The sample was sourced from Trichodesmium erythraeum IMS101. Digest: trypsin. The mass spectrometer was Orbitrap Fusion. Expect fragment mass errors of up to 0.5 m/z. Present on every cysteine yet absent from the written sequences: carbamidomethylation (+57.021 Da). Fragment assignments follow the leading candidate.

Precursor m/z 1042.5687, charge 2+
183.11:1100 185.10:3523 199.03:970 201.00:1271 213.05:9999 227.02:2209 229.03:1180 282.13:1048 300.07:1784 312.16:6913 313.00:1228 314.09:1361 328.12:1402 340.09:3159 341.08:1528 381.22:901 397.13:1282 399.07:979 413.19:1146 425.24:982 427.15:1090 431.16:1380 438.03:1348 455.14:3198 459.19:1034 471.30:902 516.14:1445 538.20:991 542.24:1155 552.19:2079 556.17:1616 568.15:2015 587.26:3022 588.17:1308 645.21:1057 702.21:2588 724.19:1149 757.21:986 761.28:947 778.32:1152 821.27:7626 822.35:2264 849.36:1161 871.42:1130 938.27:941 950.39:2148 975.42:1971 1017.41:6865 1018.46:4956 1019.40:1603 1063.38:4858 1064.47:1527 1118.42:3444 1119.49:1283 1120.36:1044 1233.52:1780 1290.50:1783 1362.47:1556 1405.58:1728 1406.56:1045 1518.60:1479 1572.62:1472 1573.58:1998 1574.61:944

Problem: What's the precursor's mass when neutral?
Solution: Neutral mass = 2 × (m/z − 1.00728) = 2083.123 Da.

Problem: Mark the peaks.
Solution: 459.19 (y4); 516.14 (y5 +G); 587.26 (y6 +A); 702.21 (y7 +D); 849.36 (y8 +F); 1017.41 (y10 +PA); 1118.42 (y11 +T); 1233.52 (y12 +D); 1362.47 (y13 +E); 1572.62 (y15 +PI); 213.05 (b2 +LV); 312.16 (b3 +V); 425.24 (b4 +I); 201.00 (y2-NH3); 328.12 (y3-H2O); 821.27 (y16-H2O++); 185.10 (a2); 397.13 (a4); 588.17 (y6 iso1); 1018.46 (y10 iso1); 1119.49 (y11 iso1)

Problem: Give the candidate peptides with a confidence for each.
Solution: LVVISPIEDTPAFDAGIQAK (99%)

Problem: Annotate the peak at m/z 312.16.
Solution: m/z 312.16 corresponds to b3, i.e. the first 3 residues (LVV), charge 1+.

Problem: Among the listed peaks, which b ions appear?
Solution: b2, b3 and b4.